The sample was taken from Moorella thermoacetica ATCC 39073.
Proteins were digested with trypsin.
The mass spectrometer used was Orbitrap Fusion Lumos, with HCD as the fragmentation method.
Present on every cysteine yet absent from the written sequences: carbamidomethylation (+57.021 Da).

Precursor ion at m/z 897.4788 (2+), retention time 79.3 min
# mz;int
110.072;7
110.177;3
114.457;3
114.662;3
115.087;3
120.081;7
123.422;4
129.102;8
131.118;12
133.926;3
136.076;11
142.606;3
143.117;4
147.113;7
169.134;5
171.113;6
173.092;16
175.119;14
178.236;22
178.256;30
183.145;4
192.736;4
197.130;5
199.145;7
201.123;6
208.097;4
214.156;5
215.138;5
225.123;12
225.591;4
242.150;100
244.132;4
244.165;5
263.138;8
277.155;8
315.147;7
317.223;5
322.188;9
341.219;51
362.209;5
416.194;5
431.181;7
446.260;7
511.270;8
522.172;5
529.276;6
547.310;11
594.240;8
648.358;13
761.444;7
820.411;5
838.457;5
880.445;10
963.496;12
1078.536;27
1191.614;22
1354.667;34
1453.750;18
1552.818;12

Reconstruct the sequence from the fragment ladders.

The neutral mass is 1792.943 Da for the 2+ precursor at m/z 897.4788.

y-ion series, C-terminus onward, starting at 19.018 (water plus a proton):
y1 147.113: +128.095 = K
y3 317.223: +170.110 = a gap that could be A + V, or G + L/I
y4 446.260: +129.037 = E
y5 547.310: +101.050 = T
y6 648.358: +101.048 = T
y7 761.444: +113.086 = L/I
y9 963.496: +202.052 = a gap that could be D + S
y10 1078.536: +115.040 = D
y11 1191.614: +113.078 = L/I
y12 1354.667: +163.053 = Y
y13 1453.750: +99.083 = V
y14 1552.818: +99.068 = V
What is left from the last y ion to MH+: 241.13 = a gap that could be L/I + Q

b series, N-terminal residue first, counted from a proton (1.007):
b2 242.150: +241.143 = a gap that could be L/I + Q
b3 341.219: +99.069 = V

That gives <gap 241.143>VVYLD<gap 202.052>LTTE<gap 170.110>K; these steps do not settle the rest. Leu and Ile weigh the same, so both are written L.

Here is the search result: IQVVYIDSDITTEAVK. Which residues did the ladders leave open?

- IQ: calculated 241.143, observed 241.143
- SD: calculated 202.059, observed 202.052
- AV: calculated 170.106, observed 170.110
The peptide's calculated mass is 1792.946 Da.

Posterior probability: 99%
What each peak is: 129.102 y1-H2O, 136.076 immonium Y, 143.117 int(AV-CO), 147.113 y1, 171.113 int(AV), 197.130 int(IT-H2O), 199.145 int(VV), 214.156 a2, 215.138 int(IT), 225.123 b2-NH3, 242.150 b2, 263.138 int(VY), 277.155 int(YI), 317.223 y3, 341.219 b3, 362.209 int(VVY), 431.181 int(IDSD), 446.260 y4, 547.310 y5, 648.358 y6, 761.444 y7, 963.496 y9, 1078.536 y10, 1191.614 y11, 1354.667 y12, 1453.750 y13, 1552.818 y14